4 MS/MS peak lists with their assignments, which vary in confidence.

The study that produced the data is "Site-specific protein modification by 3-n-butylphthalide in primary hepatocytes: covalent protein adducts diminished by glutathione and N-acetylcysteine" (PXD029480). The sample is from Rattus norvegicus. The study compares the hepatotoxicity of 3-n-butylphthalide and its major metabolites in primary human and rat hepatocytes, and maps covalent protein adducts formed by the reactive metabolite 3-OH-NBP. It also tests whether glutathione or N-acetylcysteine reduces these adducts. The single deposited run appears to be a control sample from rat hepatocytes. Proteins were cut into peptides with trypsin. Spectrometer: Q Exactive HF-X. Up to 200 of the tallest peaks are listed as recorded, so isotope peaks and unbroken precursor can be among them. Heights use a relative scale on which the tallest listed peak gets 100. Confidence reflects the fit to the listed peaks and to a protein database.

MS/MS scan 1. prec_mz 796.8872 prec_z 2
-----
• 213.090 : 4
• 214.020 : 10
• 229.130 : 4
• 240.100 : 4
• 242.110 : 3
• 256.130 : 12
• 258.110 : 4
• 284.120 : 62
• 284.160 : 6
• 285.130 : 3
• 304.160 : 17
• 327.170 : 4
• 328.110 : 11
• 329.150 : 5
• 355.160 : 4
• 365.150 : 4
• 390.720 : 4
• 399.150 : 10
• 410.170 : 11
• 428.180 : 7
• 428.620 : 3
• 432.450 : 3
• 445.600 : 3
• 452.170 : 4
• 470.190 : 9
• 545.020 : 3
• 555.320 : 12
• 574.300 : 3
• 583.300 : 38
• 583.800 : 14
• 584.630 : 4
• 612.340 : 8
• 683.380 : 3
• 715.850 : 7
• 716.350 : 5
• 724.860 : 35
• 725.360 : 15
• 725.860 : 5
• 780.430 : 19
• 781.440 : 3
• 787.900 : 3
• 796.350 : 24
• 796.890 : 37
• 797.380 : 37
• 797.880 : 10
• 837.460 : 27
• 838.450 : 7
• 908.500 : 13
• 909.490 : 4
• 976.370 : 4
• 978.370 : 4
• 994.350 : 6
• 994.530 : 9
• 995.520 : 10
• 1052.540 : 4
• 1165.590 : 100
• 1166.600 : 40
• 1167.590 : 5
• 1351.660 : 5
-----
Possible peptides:
1) GSPGEP[Oxidation]GSAGPAGPP[Oxidation]GLR (0.70)
Annotated peaks:
555.320: y5
612.340: y6
683.380: y7
780.430: y8
837.460: y9
908.500: y10
995.520: y11
1052.540: y12
1165.590: y13
583.300: y13++
1351.660: y15
724.860: y16++
242.110: b3
428.180: b5
574.300: y13-H2O++
715.850: y16-H2O++
410.170: b5-H2O
284.120: internal PGE
284.160: internal P[Oxidation]GL
583.800: y13++ isotope
716.350: y16-H2O++ isotope
725.360: y16++ isotope
725.860: y16++ 2nd isotope
781.440: y8 isotope
1166.600: y13 isotope

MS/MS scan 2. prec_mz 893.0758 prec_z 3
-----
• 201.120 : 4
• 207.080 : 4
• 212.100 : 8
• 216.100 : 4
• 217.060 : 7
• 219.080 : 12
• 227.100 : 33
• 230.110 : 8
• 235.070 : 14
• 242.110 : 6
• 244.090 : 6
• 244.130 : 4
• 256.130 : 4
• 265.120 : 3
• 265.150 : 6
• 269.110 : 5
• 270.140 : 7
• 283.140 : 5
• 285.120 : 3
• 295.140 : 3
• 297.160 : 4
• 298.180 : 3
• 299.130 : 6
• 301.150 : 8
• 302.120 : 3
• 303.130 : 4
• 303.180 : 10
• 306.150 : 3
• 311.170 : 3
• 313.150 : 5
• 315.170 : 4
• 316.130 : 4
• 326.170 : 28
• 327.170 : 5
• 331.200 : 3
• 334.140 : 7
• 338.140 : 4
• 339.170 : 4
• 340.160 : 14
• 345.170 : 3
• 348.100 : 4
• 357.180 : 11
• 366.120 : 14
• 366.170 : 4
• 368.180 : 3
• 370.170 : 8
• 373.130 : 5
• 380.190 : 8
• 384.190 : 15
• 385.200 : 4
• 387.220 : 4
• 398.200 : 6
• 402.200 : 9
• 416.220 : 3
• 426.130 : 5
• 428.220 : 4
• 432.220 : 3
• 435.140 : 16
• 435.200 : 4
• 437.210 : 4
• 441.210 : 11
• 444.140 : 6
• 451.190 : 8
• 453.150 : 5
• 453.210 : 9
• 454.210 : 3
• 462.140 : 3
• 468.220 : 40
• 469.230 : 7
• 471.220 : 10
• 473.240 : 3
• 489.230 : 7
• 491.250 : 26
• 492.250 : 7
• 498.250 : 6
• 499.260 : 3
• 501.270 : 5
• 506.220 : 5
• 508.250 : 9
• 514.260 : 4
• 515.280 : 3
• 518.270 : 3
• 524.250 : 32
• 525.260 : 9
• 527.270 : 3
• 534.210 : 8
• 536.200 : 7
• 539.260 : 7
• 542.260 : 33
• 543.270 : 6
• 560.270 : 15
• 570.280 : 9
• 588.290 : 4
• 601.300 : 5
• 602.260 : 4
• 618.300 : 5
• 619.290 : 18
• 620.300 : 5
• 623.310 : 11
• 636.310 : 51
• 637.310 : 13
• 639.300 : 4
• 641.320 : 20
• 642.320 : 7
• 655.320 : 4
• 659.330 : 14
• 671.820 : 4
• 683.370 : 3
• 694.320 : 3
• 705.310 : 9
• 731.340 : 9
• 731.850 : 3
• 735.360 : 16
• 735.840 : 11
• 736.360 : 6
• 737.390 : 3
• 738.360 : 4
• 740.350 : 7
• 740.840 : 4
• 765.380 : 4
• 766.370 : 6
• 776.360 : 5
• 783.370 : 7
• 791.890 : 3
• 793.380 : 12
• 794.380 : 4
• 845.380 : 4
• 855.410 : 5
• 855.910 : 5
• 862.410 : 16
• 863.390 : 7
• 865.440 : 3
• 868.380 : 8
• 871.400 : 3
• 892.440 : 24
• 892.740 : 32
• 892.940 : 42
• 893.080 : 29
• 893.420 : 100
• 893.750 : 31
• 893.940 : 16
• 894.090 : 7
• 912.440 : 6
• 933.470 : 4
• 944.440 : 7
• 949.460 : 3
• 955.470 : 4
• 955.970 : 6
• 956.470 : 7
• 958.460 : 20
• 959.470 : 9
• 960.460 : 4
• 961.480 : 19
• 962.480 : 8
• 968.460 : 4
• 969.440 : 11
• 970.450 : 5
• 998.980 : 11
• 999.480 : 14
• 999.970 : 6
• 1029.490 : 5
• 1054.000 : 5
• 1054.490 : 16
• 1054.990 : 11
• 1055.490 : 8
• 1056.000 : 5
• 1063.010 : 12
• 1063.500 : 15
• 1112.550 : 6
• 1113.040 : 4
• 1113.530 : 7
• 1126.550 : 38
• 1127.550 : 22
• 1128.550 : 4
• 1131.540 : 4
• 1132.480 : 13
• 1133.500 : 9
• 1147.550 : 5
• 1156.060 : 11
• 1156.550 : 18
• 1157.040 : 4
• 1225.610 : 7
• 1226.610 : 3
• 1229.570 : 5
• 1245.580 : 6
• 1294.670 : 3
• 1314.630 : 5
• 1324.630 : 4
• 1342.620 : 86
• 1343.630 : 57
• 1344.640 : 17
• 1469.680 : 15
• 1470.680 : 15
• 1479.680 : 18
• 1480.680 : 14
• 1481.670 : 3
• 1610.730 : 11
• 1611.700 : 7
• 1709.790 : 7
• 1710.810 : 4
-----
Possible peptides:
1) SMM[Oxidation]SVQSSLVMHPIYTYGSEEQR via the M+1 peak (0.90)
2) SM[Oxidation]MSVQSSLVMHPIYTYGSEEQR via the M+1 peak (0.05)
The fragments leave the site open.
Organism: Rattus norvegicus
Residues whose order the peaks leave open: S1-M2, S8-L9, G18-E20, Q22-R23
Annotated peaks (top candidate):
303.180: y2
432.220: y3
705.310: y6
868.380: y7
969.440: y8
1132.480: y9
1245.580: y10
1342.620: y11
671.820: y11++
1479.680: y12
740.350: y12++
1610.730: y13
1709.790: y14
855.410: y14++
955.470: y16++
998.980: y17++
1063.010: y18++
1112.550: y19++
1156.060: y20++
1229.570: y21++
219.080: b2
366.120: b3
453.150: b4
1324.630: y11-H2O
731.340: y12-H2O++
1054.000: y18-H2O++
1054.490: y18-NH3++
1147.550: y20-NH3++
302.120: b3-CH4SO
348.100: b3-H2O
435.140: b4-H2O
534.210: b5-H2O
892.740: prec+++
285.120: internal QSS-H2O
303.130: internal QSS
315.170: internal SVQ
402.200: internal SVQS
855.910: y14++ isotope
893.080: prec+++ isotope
955.970: y16++ isotope
956.470: y16++ 2nd isotope
970.450: y8 isotope
999.480: y17++ isotope
1054.990: y18-NH3++ isotope
1055.490: y18-NH3++ 2nd isotope
1056.000: y18-NH3++ 3rd isotope
1343.630: y11 isotope
1344.640: y11 2nd isotope
1480.680: y12 isotope

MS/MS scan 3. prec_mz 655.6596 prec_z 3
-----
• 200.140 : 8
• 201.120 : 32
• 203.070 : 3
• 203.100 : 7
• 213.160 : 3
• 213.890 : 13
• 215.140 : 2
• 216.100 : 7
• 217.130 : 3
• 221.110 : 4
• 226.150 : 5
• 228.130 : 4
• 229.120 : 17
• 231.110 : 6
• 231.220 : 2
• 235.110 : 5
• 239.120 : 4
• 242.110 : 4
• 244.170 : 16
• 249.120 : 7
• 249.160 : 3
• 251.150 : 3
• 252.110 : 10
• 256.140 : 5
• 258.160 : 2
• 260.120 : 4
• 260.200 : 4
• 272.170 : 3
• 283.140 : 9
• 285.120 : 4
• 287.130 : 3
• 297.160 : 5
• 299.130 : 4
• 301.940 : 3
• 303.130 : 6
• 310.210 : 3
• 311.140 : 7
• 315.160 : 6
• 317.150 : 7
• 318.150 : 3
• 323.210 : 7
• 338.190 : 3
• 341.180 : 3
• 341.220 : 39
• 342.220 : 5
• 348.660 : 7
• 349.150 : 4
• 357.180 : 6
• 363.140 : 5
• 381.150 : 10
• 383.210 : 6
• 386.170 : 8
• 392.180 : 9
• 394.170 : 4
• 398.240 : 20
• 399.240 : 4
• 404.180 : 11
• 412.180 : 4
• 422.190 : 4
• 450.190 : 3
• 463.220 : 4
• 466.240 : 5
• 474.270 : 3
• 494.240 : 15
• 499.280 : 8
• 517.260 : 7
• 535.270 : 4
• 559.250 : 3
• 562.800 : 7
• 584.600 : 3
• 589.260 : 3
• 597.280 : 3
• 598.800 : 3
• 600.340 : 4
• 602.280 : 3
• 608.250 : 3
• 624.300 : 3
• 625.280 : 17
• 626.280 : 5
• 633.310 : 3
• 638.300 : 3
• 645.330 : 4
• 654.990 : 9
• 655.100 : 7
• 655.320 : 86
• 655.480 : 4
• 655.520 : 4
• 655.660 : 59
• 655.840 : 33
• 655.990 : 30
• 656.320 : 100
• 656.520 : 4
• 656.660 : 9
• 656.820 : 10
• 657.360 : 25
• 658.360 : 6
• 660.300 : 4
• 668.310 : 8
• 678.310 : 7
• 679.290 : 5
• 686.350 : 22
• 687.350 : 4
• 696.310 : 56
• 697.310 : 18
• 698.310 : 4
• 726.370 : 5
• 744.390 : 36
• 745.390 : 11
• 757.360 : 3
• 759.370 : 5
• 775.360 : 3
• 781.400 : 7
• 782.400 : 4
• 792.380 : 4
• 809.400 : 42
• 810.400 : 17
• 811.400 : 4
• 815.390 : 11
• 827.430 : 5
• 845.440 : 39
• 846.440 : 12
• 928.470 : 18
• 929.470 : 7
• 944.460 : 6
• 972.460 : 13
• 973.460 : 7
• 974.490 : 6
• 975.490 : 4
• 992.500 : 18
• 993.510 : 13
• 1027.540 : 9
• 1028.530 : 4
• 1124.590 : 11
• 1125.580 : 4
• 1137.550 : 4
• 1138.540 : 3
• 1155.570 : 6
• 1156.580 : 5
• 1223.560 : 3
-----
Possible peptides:
1) HNELMAIYFTSGTTGPPK via the M+1 peak (0.99)
Organism: Rattus norvegicus
Residues whose order the peaks leave open: H1-N2, P17-K18
Annotated peaks:
244.170: y2
341.220: y3
398.240: y4
499.280: y5
600.340: y6
657.360: y7
744.390: y8
845.440: y9
992.500: y10
1155.570: y11
252.110: b2
381.150: b3
494.240: b4
625.280: b5
696.310: b6
348.660: b6++
809.400: b7
972.460: b8
323.210: y3-H2O
726.370: y8-H2O
827.430: y9-H2O
974.490: y10-H2O
1137.550: y11-H2O
363.140: b3-H2O
608.250: b5-NH3
678.310: b6-H2O
679.290: b6-NH3
792.380: b7-NH3
602.280: b10-NH3++
775.360: b14-NH3++
466.240: a4
597.280: a5
781.400: a7
311.140: internal YF
357.180: internal NEL
342.220: y3 isotope
399.240: y4 isotope
626.280: b5 isotope
658.360: y7 isotope
697.310: b6 isotope
698.310: b6 2nd isotope
745.390: y8 isotope
782.400: a7 isotope
810.400: b7 isotope
811.400: b7 2nd isotope
846.440: y9 isotope
973.460: b8 isotope
975.490: y10-H2O isotope
993.510: y10 isotope
1156.580: y11 isotope

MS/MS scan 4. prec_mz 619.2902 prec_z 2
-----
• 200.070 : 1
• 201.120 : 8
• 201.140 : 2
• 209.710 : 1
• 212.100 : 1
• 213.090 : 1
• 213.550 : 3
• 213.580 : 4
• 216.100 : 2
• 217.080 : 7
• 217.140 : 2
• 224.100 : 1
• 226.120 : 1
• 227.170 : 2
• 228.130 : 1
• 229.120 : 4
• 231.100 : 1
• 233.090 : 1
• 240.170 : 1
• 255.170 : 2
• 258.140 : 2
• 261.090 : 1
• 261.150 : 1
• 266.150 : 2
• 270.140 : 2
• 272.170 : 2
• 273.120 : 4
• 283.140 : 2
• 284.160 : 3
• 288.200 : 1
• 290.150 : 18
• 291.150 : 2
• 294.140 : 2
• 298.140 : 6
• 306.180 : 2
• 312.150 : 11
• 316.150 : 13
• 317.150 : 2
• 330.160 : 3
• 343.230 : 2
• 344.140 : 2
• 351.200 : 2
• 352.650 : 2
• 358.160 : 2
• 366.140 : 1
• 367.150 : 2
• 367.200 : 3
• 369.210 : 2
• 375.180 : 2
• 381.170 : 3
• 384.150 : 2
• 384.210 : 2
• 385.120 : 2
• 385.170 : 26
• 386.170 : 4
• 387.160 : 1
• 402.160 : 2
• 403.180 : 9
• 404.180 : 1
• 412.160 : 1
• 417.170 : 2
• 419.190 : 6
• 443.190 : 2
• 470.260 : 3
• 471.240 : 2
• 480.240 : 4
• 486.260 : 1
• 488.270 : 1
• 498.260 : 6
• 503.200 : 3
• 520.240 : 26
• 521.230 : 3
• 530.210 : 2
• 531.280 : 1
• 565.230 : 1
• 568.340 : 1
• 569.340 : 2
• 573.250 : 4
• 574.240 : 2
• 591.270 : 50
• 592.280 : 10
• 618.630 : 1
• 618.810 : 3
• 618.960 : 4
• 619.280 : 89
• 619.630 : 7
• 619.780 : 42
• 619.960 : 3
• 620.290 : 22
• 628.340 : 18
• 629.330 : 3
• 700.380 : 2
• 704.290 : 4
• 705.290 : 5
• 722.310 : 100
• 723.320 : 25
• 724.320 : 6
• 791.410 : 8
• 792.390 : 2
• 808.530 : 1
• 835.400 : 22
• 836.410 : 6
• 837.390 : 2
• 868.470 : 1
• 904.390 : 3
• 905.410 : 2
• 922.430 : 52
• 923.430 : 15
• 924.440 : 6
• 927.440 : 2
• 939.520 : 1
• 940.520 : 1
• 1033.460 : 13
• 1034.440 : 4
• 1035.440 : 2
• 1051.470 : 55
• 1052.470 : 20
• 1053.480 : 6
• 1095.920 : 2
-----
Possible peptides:
1) SVESIMATEDR (0.99)
Organism: Rattus norvegicus
Residues whose order the peaks leave open: S1-V2, D10-R11
Annotated peaks:
290.150: y2
419.190: y3
520.240: y4
591.270: y5
722.310: y6
835.400: y7
922.430: y8
1051.470: y9
316.150: b3
403.180: b4
273.120: y2-NH3
402.160: y3-NH3
503.200: y4-NH3
574.240: y5-NH3
704.290: y6-H2O
705.290: y6-NH3
352.650: y6-H2O++
905.410: y8-NH3
1033.460: y9-H2O
1034.440: y9-NH3
298.140: b3-H2O
385.170: b4-H2O
498.260: b5-H2O
217.080: internal ES
229.120: internal VE
317.150: b3 isotope
386.170: b4-H2O isotope
404.180: b4 isotope
723.320: y6 isotope
724.320: y6 2nd isotope
836.410: y7 isotope
923.430: y8 isotope
924.440: y8 2nd isotope
1035.440: y9-NH3 isotope
1052.470: y9 isotope
1053.480: y9 2nd isotope